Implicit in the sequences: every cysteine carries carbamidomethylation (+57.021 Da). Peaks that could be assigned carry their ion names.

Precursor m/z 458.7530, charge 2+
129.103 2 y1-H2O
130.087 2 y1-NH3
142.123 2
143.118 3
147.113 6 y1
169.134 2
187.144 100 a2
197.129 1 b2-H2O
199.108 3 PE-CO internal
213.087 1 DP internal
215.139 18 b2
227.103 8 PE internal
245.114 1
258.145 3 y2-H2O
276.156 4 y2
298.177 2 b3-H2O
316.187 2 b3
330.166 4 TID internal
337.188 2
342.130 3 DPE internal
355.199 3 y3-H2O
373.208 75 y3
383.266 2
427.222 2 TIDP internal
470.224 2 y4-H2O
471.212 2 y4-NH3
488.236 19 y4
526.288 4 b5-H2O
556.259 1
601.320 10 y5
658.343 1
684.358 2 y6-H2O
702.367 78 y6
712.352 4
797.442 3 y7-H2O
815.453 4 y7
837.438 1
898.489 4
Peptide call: TLTIDPEK 0.99
PTMs: none
Explained intensity: 94%
Cleavages seen: 7 of 7
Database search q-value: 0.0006
Observed mass: 915.491 Da
Order not shown by the fragments: none

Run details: Species listed for the study: Spodoptera frugiperda and Trichoplusia ni. Experimental condition: strain: High Five; material: cells; extract: tryptic peptides, high pH reversed-phase prefractionated; method: MaxQuant Andromeda peak list, HCD FTMS. The digesting enzyme was trypsin. Fragments with a clear isotope pattern were recalculated as singly charged ions.